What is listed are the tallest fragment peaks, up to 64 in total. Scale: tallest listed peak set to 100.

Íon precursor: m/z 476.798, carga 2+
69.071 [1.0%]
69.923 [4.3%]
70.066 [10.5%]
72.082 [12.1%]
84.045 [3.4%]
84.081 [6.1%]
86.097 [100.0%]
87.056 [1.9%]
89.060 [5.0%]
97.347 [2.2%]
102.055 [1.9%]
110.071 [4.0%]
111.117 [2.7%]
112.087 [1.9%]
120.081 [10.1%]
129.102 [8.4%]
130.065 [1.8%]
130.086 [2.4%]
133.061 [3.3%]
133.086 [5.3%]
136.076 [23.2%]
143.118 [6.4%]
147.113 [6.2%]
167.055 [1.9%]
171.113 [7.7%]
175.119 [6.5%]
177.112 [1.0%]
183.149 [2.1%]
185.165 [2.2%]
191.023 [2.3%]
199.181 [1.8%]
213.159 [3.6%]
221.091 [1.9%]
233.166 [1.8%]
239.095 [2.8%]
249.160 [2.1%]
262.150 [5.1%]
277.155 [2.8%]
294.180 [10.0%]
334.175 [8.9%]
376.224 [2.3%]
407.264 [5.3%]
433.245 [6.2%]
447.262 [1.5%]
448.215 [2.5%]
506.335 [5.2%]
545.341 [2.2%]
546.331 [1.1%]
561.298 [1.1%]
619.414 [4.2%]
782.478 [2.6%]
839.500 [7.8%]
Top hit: LGYLVIFK
Confidence in the match: 99%
Formula: C49H77N9O10
Calculated monoisotopic mass: 951.5793 Da
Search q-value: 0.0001
Organism: Moorella thermoacetica
Precursor neutral mass: 951.581 Da
Annotation:
72.082	imm(V)
84.081	imm(K-NH3)
86.097	imm(L/I)
120.081	imm(F)
129.102	y(1)-H2O
130.086	y(1)-NH3
136.076	imm(Y)
143.118	a(2)
147.113	y(1)
171.113	b(2)
185.165	internal LV-CO
213.159	internal LV
221.091	internal GY
277.155	y(2)-NH3
294.180	y(2)
334.175	b(3)
376.224	internal YLV
407.264	y(3)
433.245	internal GYLV
447.262	b(4)
506.335	y(4)
546.331	b(5)
619.414	y(5)
782.478	y(6)
839.500	y(7)

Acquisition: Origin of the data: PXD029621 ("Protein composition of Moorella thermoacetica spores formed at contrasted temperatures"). The sample material stems from Moorella thermoacetica ATCC 39073. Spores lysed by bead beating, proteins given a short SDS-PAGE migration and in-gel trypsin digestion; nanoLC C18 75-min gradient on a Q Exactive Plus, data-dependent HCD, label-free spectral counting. Sample conditions: strain: ATCC 39073; material: spores; treatment: sporulation at 55 °C; medium: meat liver agar; extract: total spore protein extract. For digestion, trypsin was used. Acquisition: HCD on Exactive Plus.